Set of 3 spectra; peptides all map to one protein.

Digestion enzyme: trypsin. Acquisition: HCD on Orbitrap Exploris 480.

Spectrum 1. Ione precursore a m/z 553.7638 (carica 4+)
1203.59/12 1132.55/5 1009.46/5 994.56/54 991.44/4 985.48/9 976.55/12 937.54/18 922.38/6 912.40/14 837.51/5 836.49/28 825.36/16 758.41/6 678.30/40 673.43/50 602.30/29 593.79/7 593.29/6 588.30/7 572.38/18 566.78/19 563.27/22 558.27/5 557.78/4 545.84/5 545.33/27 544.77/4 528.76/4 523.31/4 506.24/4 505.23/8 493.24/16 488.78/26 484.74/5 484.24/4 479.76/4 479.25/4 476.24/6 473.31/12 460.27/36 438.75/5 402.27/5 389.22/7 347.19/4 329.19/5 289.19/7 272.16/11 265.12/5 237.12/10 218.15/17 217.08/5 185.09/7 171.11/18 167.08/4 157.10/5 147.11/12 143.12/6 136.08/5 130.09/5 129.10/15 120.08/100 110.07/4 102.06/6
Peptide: LKHFENSEFAPSFDSEEAK
Reliability: 0.99
What each peak is:
1203.59/12[b10] 1132.55/5[b9] 1009.46/5[y9] 994.56/54[n/a] 991.44/4[y9-H2O] 985.48/9[b8] 976.55/12[n/a] 937.54/18[n/a] 922.38/6[n/a] 912.40/14[y8] 837.51/5[n/a] 836.49/28[n/a] 825.36/16[y7] 758.41/6[n/a] 678.30/40[y6] 673.43/50[n/a] 602.30/29[b10^2] 593.79/7[b10-NH3^2] 593.29/6[b10-H2O^2] 588.30/7[n/a] 572.38/18[n/a] 566.78/19[b9^2] 563.27/22[y5] 558.27/5[b9-NH3^2] 557.78/4[b9-H2O^2] 545.84/5[n/a] 545.33/27[n/a] 544.77/4[n/a] 528.76/4[n/a] 523.31/4[n/a] 506.24/4[n/a] 505.23/8[y9^2] 493.24/16[b8^2] 488.78/26[n/a] 484.74/5[n/a] 484.24/4[b8-H2O^2] 479.76/4[n/a] 479.25/4[n/a] 476.24/6[y4] 473.31/12[n/a] 460.27/36[n/a] 438.75/5[n/a] 402.27/5[n/a] 389.22/7[n/a] 347.19/4[y3] 329.19/5[y3-H2O] 289.19/7[n/a] 272.16/11[n/a] 265.12/5[n/a] 237.12/10[n/a] 218.15/17[y2] 217.08/5[n/a] 185.09/7[int. PS] 171.11/18[n/a] 167.08/4[int. PS-H2O] 157.10/5[int. PS-CO] 147.11/12[y1] 143.12/6[n/a] 136.08/5[n/a] 130.09/5[y1-NH3] 129.10/15[y1-H2O] 120.08/100[immonium F] 110.07/4[immonium H] 102.06/6[immonium E]
Probable second peptide in the scan: IGTYTVALAAK (2+, m/z 554.33): 171.11 b2 | 272.16 b3 | 289.19 y3 | 402.27 y4 | 473.31 y5 | 572.38 y6 | 673.43 y7 | 836.49 y8 | 937.54 y9 | 994.56 y10

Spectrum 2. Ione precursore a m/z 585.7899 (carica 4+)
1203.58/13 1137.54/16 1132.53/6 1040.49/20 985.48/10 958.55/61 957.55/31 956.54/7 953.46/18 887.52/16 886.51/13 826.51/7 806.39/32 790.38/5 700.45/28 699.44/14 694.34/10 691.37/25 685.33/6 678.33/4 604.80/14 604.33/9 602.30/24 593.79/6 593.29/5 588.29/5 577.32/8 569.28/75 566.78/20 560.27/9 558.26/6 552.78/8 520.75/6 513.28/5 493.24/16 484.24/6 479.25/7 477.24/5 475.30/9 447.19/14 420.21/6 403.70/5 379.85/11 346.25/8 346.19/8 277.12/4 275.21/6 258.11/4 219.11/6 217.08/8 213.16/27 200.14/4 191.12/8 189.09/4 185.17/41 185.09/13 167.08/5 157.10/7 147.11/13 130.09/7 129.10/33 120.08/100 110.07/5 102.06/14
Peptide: LKHFENSEFAPSFDSEEAKK
Reliability: 0.99
What each peak is:
1203.58/13[b10] 1137.54/16[y10] 1132.53/6[b9] 1040.49/20[y9] 985.48/10[b8] 958.55/61[n/a] 957.55/31[n/a] 956.54/7[n/a] 953.46/18[y8] 887.52/16[n/a] 886.51/13[n/a] 826.51/7[n/a] 806.39/32[y7] 790.38/5[n/a] 700.45/28[n/a] 699.44/14[n/a] 694.34/10[b12^2] 691.37/25[y6] 685.33/6[b12-H2O^2] 678.33/4[y12^2] 604.80/14[y11^2] 604.33/9[y5] 602.30/24[b10^2] 593.79/6[b10-NH3^2] 593.29/5[b10-H2O^2] 588.29/5[n/a] 577.32/8[n/a] 569.28/75[y10^2] 566.78/20[b9^2] 560.27/9[y10-H2O^2] 558.26/6[b9-NH3^2] 552.78/8[n/a] 520.75/6[y9^2] 513.28/5[n/a] 493.24/16[b8^2] 484.24/6[b8-H2O^2] 479.25/7[n/a] 477.24/5[y8^2] 475.30/9[y4] 447.19/14[int. PSFD] 420.21/6[b7-NH3^2] 403.70/5[y7^2] 379.85/11[y10^3] 346.25/8[y3] 346.19/8[y6^2] 277.12/4[int. FE] 275.21/6[y2] 258.11/4[n/a] 219.11/6[int. FA] 217.08/8[int. SE] 213.16/27[n/a] 200.14/4[int. AK] 191.12/8[int. FA-CO] 189.09/4[int. SE-CO] 185.17/41[n/a] 185.09/13[int. PS] 167.08/5[int. PS-H2O] 157.10/7[int. PS-CO] 147.11/13[y1] 130.09/7[y1-NH3] 129.10/33[y1-H2O] 120.08/100[immonium F] 110.07/5[immonium H] 102.06/14[immonium E]

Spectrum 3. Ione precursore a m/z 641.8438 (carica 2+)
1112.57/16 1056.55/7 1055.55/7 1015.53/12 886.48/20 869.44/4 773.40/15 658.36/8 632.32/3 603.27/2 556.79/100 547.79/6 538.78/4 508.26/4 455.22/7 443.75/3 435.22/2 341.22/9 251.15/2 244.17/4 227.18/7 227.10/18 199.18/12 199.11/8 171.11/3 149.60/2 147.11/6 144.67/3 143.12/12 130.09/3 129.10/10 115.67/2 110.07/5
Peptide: GIPELDSNGRPK
Reliability: 0.99
What each peak is:
1112.57/16[y10] 1056.55/7[n/a] 1055.55/7[n/a] 1015.53/12[y9] 886.48/20[y8] 869.44/4[y8-NH3] 773.40/15[y7] 658.36/8[y6] 632.32/3[n/a] 603.27/2[n/a] 556.79/100[y10^2] 547.79/6[y10-H2O^2] 538.78/4[n/a] 508.26/4[y9^2] 455.22/7[int. PELD] 443.75/3[y8^2] 435.22/2[n/a] 341.22/9[n/a] 251.15/2[n/a] 244.17/4[y2] 227.18/7[n/a] 227.10/18[int. PE] 199.18/12[n/a] 199.11/8[int. PE-CO] 171.11/3[b2] 149.60/2[n/a] 147.11/6[y1] 144.67/3[n/a] 143.12/12[a2] 130.09/3[y1-NH3] 129.10/10[y1-H2O] 115.67/2[n/a] 110.07/5[n/a]

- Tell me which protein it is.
  cytochrome-c3 hydrogenase (C3Y92_13765, A0A4P6HM32, Solidesulfovibrio carbinolicus).

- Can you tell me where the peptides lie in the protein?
  GIPELDSNGRPK (215-226), LKHFENSEFAPSFDSEEAK (240-258), LKHFENSEFAPSFDSEEAKK (240-259).

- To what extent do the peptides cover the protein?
  10% coverage, from 32 of 314 residues.